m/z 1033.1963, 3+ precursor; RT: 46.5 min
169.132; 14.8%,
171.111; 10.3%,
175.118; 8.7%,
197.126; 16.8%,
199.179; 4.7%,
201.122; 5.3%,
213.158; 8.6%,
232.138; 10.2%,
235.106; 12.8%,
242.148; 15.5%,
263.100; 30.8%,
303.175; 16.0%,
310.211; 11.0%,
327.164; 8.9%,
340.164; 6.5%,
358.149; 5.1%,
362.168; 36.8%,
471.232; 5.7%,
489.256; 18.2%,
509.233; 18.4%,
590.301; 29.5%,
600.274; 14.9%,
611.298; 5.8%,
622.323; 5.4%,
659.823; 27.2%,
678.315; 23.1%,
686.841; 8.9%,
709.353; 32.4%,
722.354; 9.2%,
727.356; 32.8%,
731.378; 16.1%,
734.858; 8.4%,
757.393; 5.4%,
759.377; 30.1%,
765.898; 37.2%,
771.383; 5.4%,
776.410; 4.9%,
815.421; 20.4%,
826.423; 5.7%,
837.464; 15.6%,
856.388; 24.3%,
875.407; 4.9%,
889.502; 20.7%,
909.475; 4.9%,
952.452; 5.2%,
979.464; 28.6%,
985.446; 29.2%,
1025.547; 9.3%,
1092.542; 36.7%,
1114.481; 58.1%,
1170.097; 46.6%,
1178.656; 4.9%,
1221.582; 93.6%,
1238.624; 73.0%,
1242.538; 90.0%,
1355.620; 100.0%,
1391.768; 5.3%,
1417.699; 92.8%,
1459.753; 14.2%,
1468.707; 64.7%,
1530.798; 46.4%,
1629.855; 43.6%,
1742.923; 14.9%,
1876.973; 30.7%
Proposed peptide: DFVFLHGYIEPVIVILQEEEHTWAGR, 99%
Molecular formula: C146H213N35O40; Calculated monoisotopic mass: 3096.5709 Da; Precursor error: -1.2 ppm; Explained intensity: 86%; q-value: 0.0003; Measured neutral mass: 3096.567 Da; Order taken from the database: D1-F2, G7-Y8
Peaks accounted for: internal-PV-CO 169.132, y1 175.118, internal-PV 197.126, internal-VI 213.158, y2 232.138, a2 235.106, internal-LQ 242.148, b2 263.100, y3 303.175, internal-PVI 310.211, internal-HGY 358.149, b3 362.168, internal-LHGY 471.232, y4 489.256, b4 509.233, y5 590.301, b10++ 611.298, b5 622.323, b11++ 659.823, y11++ 678.315, b12++ 709.353, y6 727.356, a6 731.378, y12++ 734.858, b6 759.377, b13++ 765.898, b8 979.464, y8 985.446, b9 1092.542, y9 1114.481, y20++ 1170.097, b10 1221.582, y21++ 1238.624, y10 1242.538, y11 1355.620, b12 1417.699, y12 1468.707, b13 1530.798, b14 1629.855, b15 1742.923, y16 1876.973

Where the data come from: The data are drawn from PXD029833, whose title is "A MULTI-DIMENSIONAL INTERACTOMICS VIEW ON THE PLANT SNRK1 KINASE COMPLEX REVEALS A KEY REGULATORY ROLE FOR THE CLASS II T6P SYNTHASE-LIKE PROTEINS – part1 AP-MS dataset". organism=Arabidopsis thaliana. Protein digestion was performed with trypsin.